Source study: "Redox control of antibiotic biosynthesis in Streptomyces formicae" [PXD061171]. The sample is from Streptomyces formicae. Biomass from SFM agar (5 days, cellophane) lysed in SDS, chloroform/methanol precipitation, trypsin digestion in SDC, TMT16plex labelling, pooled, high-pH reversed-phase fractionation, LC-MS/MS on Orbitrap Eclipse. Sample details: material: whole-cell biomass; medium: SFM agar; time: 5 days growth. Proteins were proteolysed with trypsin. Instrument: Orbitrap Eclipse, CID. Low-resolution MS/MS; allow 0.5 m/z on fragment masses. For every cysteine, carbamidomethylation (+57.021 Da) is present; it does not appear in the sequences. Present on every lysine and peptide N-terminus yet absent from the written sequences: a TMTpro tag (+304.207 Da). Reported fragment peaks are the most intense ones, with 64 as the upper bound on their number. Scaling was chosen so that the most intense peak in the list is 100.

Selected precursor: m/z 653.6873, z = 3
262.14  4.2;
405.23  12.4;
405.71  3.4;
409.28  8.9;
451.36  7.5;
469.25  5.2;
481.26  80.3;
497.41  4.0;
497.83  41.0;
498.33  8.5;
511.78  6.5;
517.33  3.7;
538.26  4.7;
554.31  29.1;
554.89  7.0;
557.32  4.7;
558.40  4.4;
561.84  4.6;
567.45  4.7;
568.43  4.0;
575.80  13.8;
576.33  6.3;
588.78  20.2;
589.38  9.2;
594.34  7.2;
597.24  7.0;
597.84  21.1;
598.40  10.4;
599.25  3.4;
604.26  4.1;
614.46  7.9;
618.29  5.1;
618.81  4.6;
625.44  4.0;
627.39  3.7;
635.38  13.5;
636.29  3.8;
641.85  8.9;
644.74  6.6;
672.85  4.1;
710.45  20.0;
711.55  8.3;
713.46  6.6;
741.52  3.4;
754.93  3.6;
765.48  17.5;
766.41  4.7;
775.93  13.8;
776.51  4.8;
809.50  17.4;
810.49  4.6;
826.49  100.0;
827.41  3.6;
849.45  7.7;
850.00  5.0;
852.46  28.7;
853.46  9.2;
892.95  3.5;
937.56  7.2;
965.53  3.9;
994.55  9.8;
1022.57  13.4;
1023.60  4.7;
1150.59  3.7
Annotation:
262.14 → y2 +SR
409.28 → y3 +F
538.26 → y4 +E
765.48 → y6 +IN
852.46 → y7 +S
965.53 → y8 +L
1022.57 → y9 +G
511.78 → y9²⁺
1150.59 → y10 +Q
575.80 → y10²⁺
625.44 → y11²⁺ +V
710.45 → b3 +YEI
809.50 → b4 +V
405.23 → b4²⁺
937.56 → b5 +Q
994.55 → b6 +G
497.83 → b6²⁺
554.31 → b7²⁺ +L
597.84 → b8²⁺ +S
775.93 → b11²⁺ +INE
849.45 → b12²⁺ +F
635.38 → y5-NH3
588.78 → b8-H2O²⁺
636.29 → y5-NH3 M+1
766.41 → y6 M+1
810.49 → b4 M+1
853.46 → y7 M+1
1023.60 → y9 M+1
Candidate peptides:
1) YEIVQGLSINEFSR, probability 99%
Modified residues: only the fixed ones
Calculated monoisotopic mass: 1958.0434 Da
Organism: Streptomyces formicae